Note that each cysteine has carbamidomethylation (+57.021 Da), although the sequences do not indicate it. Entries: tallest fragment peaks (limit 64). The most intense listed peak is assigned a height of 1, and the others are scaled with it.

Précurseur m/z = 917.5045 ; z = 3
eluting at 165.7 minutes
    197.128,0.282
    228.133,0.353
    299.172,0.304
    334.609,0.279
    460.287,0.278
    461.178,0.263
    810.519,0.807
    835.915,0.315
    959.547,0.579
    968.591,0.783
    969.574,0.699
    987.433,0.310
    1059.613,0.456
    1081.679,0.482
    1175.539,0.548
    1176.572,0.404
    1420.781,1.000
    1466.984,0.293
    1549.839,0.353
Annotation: 810.52 y7, 968.59 y9, 1175.54 b10, 1081.68 y10, 299.17 internal-ANL
ID: TSWDPVRDFAPVANLLSAPQVLVVR (low)

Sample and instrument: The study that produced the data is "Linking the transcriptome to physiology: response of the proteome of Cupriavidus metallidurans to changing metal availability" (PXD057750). In terms of species, the sample is from Cupriavidus metallidurans CH34. Conditions of this sample: medium: Tris-buffered mineral salt medium with sodium gluconate. The protease used was trypsin. The measurements used Orbitrap Exploris 480 as the mass spectrometer and HCD for fragmentation.